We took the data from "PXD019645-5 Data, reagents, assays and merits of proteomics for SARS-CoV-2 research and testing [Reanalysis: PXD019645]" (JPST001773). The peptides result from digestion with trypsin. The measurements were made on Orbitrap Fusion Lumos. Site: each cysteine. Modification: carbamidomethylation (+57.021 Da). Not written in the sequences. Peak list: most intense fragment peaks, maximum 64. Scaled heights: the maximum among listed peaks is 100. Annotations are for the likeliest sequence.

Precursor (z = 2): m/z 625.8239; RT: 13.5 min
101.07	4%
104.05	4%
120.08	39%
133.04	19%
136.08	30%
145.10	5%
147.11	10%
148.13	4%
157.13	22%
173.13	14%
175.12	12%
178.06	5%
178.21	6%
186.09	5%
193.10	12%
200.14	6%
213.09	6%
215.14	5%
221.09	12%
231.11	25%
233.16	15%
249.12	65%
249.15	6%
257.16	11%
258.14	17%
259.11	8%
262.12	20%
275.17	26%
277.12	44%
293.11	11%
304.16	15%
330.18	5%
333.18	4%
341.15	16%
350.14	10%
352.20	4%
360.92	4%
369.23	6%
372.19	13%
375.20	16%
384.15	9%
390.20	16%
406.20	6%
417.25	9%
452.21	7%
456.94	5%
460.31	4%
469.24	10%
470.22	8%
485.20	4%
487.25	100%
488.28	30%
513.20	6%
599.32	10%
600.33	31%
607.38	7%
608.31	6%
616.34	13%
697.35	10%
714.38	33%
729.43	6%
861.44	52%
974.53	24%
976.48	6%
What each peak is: [(147.11, "y1"), (275.17, "y2"), (487.25, "y4"), (600.33, "y5"), (714.38, "y6"), (974.53, "y8"), (277.12, "b2"), (390.20, "b3"), (861.44, "b7"), (976.48, "b8"), (257.16, "y2-H2O"), (258.14, "y2-NH3"), (469.24, "y4-H2O"), (470.22, "y4-NH3"), (697.35, "y6-NH3"), (259.11, "b2-H2O"), (372.19, "b3-H2O"), (249.12, "a2"), (213.09, "internal PD"), (262.12, "internal FN"), (341.15, "internal PDQ"), (375.20, "internal LFN"), (488.28, "internal LFNL"), (101.07, "Imm-Q"), (120.08, "Imm-F")]
Shortlist:
#1 EFLFNLPDQK 99%
Elemental formula: C59H87N13O17
Precursor mass error: -0.8 ppm
Matched intensity: 63%
Cleavages seen: 8 of 9
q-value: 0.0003
Precursor neutral mass: 1249.633 Da
Order not fixed by the main ion series: E1-F2